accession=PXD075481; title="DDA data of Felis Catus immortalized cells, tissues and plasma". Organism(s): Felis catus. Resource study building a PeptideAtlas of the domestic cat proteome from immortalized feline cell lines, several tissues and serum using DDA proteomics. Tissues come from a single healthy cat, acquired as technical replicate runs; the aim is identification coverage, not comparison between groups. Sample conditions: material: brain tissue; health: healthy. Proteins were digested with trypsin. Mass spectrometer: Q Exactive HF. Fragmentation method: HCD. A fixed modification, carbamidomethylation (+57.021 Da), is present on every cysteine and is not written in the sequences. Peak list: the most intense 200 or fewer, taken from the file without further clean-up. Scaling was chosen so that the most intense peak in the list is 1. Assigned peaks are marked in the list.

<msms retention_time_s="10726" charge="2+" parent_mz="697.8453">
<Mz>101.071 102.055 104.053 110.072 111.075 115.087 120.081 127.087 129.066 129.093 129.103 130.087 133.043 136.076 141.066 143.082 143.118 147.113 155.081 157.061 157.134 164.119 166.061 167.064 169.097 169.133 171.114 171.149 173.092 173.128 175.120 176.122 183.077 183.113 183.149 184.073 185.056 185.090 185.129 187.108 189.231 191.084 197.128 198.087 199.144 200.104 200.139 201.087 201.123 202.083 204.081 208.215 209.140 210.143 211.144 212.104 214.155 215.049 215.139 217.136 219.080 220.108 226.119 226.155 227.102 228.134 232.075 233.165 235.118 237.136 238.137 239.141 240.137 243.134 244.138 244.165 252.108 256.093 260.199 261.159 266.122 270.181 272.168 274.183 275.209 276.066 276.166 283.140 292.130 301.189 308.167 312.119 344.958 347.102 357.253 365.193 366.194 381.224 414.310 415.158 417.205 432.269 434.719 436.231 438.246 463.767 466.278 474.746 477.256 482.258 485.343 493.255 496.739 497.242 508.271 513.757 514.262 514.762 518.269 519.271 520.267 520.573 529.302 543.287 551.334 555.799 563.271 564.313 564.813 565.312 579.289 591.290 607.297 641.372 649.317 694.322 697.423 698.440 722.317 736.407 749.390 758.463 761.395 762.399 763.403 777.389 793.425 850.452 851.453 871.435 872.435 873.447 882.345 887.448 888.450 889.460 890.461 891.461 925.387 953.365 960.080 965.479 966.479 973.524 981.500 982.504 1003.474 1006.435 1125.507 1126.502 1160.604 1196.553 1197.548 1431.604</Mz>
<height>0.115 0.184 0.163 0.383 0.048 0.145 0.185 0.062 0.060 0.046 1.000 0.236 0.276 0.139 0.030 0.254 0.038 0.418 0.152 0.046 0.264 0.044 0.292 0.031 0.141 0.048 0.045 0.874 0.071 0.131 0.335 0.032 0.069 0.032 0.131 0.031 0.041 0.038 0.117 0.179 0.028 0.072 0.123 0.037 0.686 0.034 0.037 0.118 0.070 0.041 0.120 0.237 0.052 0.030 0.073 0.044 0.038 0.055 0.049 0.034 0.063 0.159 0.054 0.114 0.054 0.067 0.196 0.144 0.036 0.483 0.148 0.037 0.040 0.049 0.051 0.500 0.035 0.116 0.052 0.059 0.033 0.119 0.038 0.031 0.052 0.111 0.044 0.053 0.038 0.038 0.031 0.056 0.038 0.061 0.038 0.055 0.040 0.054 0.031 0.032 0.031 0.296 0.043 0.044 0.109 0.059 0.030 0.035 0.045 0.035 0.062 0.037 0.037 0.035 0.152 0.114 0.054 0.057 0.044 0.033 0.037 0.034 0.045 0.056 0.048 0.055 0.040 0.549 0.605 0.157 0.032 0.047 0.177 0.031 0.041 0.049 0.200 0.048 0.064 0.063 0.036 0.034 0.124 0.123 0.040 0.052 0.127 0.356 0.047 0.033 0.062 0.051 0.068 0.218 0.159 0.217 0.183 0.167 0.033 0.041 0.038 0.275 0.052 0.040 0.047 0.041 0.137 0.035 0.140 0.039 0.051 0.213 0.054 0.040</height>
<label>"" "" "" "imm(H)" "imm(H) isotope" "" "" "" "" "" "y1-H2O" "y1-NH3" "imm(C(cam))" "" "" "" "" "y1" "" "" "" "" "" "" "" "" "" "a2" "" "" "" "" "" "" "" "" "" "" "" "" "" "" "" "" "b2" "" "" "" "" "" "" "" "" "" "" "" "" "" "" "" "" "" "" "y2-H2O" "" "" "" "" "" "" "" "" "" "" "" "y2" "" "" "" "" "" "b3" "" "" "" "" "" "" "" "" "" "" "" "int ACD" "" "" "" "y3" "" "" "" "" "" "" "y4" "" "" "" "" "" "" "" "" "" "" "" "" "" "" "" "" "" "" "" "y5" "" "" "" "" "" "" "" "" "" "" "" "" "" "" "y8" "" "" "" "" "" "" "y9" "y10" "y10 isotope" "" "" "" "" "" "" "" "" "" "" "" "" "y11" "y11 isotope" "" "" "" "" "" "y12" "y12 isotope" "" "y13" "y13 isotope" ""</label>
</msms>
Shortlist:
1. VVACDGGGGALGHPK 0.99
Mods: only the fixed ones
Theoretical neutral mass: 1393.6772 Da
Mass error: -0.8 ppm
Bonds covered: 11 of 14
Protein match: NADH dehydrogenase [ubiquinone] iron-sulfur protein 6, mitochondrial (NDUFS6, A0ABI7VNU6)
Residues: 84-98
Taxon: Felis catus
Neutral mass: 1393.676 Da
Order not shown by the fragments: G8-A10